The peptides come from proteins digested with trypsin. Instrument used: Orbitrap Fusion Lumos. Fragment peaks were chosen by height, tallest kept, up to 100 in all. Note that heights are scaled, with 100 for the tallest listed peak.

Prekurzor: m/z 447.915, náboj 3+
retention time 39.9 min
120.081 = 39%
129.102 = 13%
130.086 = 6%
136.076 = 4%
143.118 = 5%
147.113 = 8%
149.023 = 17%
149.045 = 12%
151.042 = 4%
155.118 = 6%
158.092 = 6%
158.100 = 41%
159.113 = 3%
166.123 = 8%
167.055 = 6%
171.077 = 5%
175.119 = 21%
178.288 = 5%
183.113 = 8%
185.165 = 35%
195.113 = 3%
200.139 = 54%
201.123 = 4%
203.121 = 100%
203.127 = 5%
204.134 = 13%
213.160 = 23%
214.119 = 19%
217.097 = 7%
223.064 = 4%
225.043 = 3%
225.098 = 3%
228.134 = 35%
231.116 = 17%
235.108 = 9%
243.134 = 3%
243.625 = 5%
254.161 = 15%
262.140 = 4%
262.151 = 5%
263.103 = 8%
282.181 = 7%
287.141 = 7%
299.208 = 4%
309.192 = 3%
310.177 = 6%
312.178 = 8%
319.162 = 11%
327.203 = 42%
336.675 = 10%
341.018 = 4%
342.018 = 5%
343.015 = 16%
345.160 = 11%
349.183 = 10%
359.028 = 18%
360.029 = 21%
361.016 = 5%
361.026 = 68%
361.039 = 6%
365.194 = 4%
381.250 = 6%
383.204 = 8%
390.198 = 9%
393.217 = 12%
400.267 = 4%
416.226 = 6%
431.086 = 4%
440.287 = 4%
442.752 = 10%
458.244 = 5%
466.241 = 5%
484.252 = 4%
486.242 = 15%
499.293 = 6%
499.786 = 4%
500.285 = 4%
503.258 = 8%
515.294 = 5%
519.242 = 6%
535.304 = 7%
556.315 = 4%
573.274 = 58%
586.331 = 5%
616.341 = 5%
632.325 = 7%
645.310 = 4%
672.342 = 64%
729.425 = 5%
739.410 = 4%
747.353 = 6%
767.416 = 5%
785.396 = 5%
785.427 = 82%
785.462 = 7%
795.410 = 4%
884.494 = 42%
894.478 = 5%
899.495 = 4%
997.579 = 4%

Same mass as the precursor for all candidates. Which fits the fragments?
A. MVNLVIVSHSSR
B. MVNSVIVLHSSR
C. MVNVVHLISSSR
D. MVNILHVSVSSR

Answer: A (MVNLVIVSHSSR).

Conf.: high
Fragment matches: 203.121 -> a2, 785.427 -> y7, 672.342 -> y6, 573.274 -> y5, 884.494 -> y8, 327.203 -> internal VNL, 175.119 -> y1, 231.116 -> b2, 486.242 -> y4, 393.217 -> y7^2, 345.160 -> b3, 442.752 -> y8^2, 336.675 -> y6^2, 349.183 -> y3, 287.141 -> y5^2, 499.293 -> y9^2, 158.092 -> y1-NH3, 243.625 -> y4^2, 262.151 -> y2, 767.416 -> y7-H2O, 458.244 -> b4, 556.315 -> y10^2, 440.287 -> internal NLVI, 997.579 -> y9